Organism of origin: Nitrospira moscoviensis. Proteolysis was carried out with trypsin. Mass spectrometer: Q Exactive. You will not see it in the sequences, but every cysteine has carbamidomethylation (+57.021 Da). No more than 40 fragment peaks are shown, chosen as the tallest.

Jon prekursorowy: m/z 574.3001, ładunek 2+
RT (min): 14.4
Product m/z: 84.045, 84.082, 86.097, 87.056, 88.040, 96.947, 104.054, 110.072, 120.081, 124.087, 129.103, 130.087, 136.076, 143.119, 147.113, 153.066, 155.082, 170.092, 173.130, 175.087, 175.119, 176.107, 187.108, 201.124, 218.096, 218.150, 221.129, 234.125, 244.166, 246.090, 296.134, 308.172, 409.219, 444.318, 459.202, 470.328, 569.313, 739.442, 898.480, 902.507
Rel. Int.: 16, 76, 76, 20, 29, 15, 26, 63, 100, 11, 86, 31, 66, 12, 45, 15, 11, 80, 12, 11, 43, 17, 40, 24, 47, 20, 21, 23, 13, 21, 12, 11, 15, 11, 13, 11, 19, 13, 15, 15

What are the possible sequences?
- NMYTGHILAK (0.99)

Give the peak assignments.
147.113 y1; 218.150 y2; 444.318 y4; 739.442 y7; 902.507 y8; 246.090 b2; 129.103 y1-H2O; 130.087 y1-NH3; 201.124 y2-NH3; 87.056 a1; 218.096 a2; 296.134 int. TGH; 308.172 int. GHI; 409.219 int. TGHI; 459.202 int. YTGH; 84.082 immonium K-NH3; 86.097 immonium L/I; 104.054 immonium M; 110.072 immonium H; 136.076 immonium Y

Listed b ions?
b2.

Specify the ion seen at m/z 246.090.
Peak m/z 246.090 -> b2: the first 2 residues (NM), charge 1+.

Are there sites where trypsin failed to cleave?
The peptide contains none.

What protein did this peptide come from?
Putative SAM-dependent methyltransferase (NITMOv2_3497, A0A0K2GGA7), residues 302 to 311.